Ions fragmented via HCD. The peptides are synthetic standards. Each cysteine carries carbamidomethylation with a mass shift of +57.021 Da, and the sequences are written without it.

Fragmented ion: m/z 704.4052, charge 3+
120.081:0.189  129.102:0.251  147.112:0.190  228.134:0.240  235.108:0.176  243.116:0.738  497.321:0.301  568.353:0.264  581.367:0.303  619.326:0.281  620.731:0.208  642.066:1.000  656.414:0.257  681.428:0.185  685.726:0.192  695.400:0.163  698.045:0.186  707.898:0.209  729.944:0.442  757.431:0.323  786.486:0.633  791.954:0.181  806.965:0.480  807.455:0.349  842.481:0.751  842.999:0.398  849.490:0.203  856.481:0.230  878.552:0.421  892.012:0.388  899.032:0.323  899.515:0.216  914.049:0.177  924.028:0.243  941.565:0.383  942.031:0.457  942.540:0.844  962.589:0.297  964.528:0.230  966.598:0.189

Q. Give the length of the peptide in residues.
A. A total of 20 residues.

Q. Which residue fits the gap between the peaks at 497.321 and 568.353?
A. A residue mass of 71.037, that of alanine (A), matches the observed gap of 71.032.

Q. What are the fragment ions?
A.
147.112 y1
497.321 y4
568.353 y5
966.598 y8
707.898 y12^2+
757.431 y13^2+
806.965 y14^2+
842.481 y15^2+
899.032 y16^2+
942.540 y17^2+
228.134 b3
129.102 y1-H2O
120.081 imm(F)

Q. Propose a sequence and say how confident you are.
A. AGVSLAVVTEFAWVLAPRPK
P(correct): 99%

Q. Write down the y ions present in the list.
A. y1, y4, y5, y8, y12, y13, y14, y15, y16 and y17.

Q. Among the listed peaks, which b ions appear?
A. b3.

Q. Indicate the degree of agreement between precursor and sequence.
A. The deviation from the calculated m/z of 704.4052 is -0.1 ppm.